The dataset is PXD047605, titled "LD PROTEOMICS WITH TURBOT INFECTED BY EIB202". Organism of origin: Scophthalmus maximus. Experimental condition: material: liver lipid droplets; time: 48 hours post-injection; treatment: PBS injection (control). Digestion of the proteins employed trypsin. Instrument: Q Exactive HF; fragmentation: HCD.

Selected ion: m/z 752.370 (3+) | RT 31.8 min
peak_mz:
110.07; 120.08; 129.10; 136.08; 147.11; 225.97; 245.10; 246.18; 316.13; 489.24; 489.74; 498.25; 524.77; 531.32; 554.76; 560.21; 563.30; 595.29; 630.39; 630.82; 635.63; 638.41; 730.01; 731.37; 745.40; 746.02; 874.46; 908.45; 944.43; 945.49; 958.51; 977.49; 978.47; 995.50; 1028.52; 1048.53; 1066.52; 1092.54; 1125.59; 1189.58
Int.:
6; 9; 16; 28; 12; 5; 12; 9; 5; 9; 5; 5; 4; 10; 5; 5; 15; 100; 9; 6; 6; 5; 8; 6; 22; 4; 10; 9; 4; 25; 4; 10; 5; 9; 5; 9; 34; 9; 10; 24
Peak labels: 147.11 (y(1)); 246.18 (y(2)); 531.32 (y(5)); 630.39 (y(6)); 874.46 (y(8)); 945.49 (y(9)); 1092.54 (y(10)); 1189.58 (y(11)); 595.29 (y(11)^2+); 630.82 (y(12)^2+); 745.40 (b(7)); 908.45 (b(8)); 995.50 (b(9)); 498.25 (b(9)^2+); 1066.52 (b(10)); 129.10 (y(1)-H2O); 1125.59 (y(11)-CH4SO); 563.30 (y(11)-CH4SO^2+); 977.49 (b(9)-H2O); 978.47 (b(9)-NH3); 489.24 (b(9)-H2O^2+); 489.74 (b(9)-NH3^2+); 1048.53 (b(10)-H2O); 524.77 (b(10)-H2O^2+); 316.13 (int(APM[+15.9949])); 560.21 (int(PM[+15.9949]AED)); 120.08 (imm(F)); 136.08 (imm(Y))
Sequence: FGSKPEVYSAPM[+15.9949]AEDVGVEVK (prob. 99%)
Modified residues: oxidation on M12 | Calculated monoisotopic mass: 2254.0828 Da | Bond coverage: 11 of 20 | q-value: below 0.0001 | Order taken from the database: F1-V7, E14-D15, G17-E19